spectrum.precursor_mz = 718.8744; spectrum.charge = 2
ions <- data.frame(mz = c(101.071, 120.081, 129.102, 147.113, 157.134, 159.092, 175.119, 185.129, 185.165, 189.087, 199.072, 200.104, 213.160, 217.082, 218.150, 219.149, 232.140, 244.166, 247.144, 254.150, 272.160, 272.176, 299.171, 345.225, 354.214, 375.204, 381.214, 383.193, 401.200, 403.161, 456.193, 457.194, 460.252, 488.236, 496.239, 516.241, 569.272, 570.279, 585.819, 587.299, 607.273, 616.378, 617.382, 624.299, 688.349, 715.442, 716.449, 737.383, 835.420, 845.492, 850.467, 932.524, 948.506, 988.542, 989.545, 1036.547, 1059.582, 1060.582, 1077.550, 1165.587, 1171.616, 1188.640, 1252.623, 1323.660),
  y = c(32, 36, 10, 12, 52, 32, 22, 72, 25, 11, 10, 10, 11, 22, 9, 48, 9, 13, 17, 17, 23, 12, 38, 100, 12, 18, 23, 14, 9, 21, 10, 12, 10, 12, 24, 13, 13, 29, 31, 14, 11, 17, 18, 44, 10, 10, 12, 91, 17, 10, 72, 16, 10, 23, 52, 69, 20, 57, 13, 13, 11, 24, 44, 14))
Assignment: LASEWIIQDYAK 99%
PTMs: none; Calculated mass: 1435.7347 Da; Precursor mass error: -0.3 ppm; Bonds covered: 11 of 11; Source protein: UDP-glucose 4-epimerase (galE, P72903); Protein positions: 151-162; Order taken from the database: none
Explained peaks: 101.071 (imm. Q), 129.102 (y1-18), 147.113 (y1), 157.134 (a2), 159.092 (imm. W), 185.129 (b2), 189.087 (SE-28 internal), 199.072 (SE-18 internal), 217.082 (SE internal), 218.150 (y2), 244.166 (a3), 254.150 (b3-18), 272.160 (b3), 381.214 (y3), 383.193 (b4-18), 401.200 (b4), 403.161 (SEW internal), 496.239 (y4), 569.272 (b5-18), 607.273 (y5-17), 624.299 (y5), 737.383 (y6), 850.467 (y7), 1036.547 (y8), 1165.587 (y9), 1252.623 (y10), 1323.660 (y11)

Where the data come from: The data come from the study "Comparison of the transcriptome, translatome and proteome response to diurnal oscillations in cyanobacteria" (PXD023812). This one is from Synechocystis sp. PCC 6803 substr. GT-I. Recorded for this sample: strain: PCC 6803 substrain GT-I; material: cells; medium: BG-11; setting: turbidostat photobioreactor, artificial day-night light regime, 7% CO2. Proteins were cut into peptides with trypsin. Fragment spectra were generated by HCD and measured on Q Exactive HF.